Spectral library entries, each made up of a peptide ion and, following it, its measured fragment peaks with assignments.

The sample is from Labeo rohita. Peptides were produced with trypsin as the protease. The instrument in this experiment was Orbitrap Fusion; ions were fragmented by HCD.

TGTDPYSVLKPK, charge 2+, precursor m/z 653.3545
[1090.530,31.69]
[1089.531,21.85]
[1046.568,18.93] y9
[976.450,50.63]
[960.435,15.28]
[959.428,14.73]
[931.551,100.00] y8
[848.396,46.31]
[734.353,16.39]
[688.395,28.42] int(PYSVLK)
[671.437,24.74] y6
[574.323,32.52]
[560.301,16.74] int(PYSVL)
[523.791,12.77] y9++
[485.342,12.21] y4
[480.231,13.16]
[479.728,12.66]
[466.281,38.33] y8++
[429.205,12.68]
[375.147,51.17] b4
[372.256,18.55] y3
[357.137,24.96] b4-H2O
[261.122,12.77] int(PY)
[260.122,17.21] b3
[244.163,63.53] y2
[242.147,15.01]
[242.111,14.58] b3-H2O
[215.137,63.28]
[199.069,13.23]
[187.142,80.81]
[175.117,23.62]
[173.486,15.06]
[173.469,80.71]
[173.458,15.38]
[171.075,14.11]
[159.075,38.35] b2
[147.111,18.48] y1
[136.074,26.37] immonium Y
[129.101,35.79] y1-H2O
[120.080,13.92]
Estimated confidence: 99%

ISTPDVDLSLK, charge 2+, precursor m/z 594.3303
[1074.561,25.05] y10
[987.527,20.31] y9
[886.481,81.40] y8
[789.430,20.30] y7
[674.403,14.18] y6
[575.336,11.15] y5
[519.772,7.02]
[494.267,18.09] y9++
[485.263,39.40] y9-H2O++
[460.310,9.83] y4
[443.744,57.18] y8++
[427.178,7.18] int(PDVD)
[416.032,6.71]
[357.065,36.91]
[356.068,100.00]
[355.067,84.13]
[347.225,6.45] y3
[334.189,6.39]
[333.190,16.97]
[299.058,14.76]
[285.007,23.72]
[284.158,24.46] b3-H2O
[240.093,6.64]
[239.093,10.57]
[233.162,6.76]
[222.083,8.39]
[221.082,15.61]
[213.085,8.45] int(PD)
[201.122,19.04] b2
[183.111,16.85] b2-H2O
[175.118,6.91]
[173.469,33.13]
[173.127,14.77] a2
[159.090,7.97]
[149.043,8.86]
[147.111,13.34] y1
[136.074,10.19]
[130.085,7.26] y1-NH3
[129.101,16.28] y1-H2O
[120.079,16.66]
Estimated confidence: 99%